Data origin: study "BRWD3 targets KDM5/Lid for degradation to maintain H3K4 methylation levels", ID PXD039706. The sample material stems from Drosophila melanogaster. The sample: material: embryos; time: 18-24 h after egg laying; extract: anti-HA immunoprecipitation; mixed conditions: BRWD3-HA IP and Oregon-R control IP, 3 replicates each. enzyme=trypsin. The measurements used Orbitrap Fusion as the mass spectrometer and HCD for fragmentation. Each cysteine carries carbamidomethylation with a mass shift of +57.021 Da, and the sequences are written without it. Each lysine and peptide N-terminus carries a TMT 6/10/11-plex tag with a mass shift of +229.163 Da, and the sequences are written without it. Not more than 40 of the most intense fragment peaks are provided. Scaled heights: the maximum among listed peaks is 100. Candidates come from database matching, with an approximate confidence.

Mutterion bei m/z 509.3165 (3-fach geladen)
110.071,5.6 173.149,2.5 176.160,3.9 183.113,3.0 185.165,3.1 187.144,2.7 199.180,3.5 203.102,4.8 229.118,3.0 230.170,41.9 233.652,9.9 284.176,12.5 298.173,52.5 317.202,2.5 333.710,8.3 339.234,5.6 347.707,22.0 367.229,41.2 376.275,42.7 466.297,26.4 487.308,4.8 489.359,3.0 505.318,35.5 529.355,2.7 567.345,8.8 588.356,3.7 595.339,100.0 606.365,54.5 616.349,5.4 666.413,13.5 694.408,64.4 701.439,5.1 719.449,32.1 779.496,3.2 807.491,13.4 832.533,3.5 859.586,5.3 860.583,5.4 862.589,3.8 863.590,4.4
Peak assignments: 376.275 (y1 +K), 505.318 (y2 +E), 606.365 (y3 +T), 719.449 (y4 +L), 832.533 (y5 +I), 367.229 (b1 +H), 466.297 (b2 +V), 233.652 (b2++), 595.339 (b3 +E), 298.173 (b3++), 694.408 (b4 +V), 347.707 (b4++), 807.491 (b5 +I), 487.308 (y2-H2O), 588.356 (y3-H2O), 701.439 (y4-H2O), 339.234 (a1), 567.345 (a3), 666.413 (a4), 779.496 (a5), 229.118 (internal VE), 110.071 (immonium H), 230.170 (intact tag)
Proposed sequence: HVEVILTEK
Conf.: 0.99
Could also be: none close
Chemical formula: C64[13C]8H122N14[15N]2O19
Calculated monoisotopic mass: 1524.9281 Da
Explained intensity: 89%
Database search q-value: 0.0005
Source protein: Large ribosomal subunit protein uL22 (RpL17, Q9W3W8)
Position in protein: 145-153
Species: Drosophila melanogaster
Precursor neutral mass: 1524.928 Da
Cleavage: one end was not made by the enzyme